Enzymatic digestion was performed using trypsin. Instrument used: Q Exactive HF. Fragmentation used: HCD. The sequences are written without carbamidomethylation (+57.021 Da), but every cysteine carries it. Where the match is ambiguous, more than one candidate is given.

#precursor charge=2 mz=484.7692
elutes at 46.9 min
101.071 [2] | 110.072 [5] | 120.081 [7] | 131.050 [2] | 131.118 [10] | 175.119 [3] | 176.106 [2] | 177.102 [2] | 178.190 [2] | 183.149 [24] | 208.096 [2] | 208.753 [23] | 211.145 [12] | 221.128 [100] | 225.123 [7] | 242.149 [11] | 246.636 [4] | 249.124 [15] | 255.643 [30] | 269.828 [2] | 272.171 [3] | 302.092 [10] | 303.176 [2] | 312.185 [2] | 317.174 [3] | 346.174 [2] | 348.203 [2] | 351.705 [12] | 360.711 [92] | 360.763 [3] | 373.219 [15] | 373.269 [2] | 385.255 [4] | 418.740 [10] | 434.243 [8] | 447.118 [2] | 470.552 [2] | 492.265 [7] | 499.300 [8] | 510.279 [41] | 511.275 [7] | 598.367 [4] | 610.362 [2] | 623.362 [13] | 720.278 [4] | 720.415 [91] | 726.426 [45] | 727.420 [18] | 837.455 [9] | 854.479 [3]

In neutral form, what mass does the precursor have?
From (m/z − 1.00728) × 2 we get 967.524 Da.

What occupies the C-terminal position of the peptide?
Arginine, i.e. R.

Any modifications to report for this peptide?
No modification to report.

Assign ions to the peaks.
y1 175.119
y2 272.171
y3 373.219
y4 510.279
y4 2+ 255.643
y5 623.362
y5 2+ 312.185
y6 720.415
y6 2+ 360.711
y7 2+ 434.243
b2 249.124
b3 346.174
y4-H2O 492.265
y4-H2O 2+ 246.636
y5-H2O 2+ 303.176
y6-H2O 2+ 351.705
a2 221.128
int. PI-CO 183.149
int. PI 211.145
int. PIH 348.203
H immonium 110.072
F immonium 120.081

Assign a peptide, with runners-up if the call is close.
TFPIHTPR 99%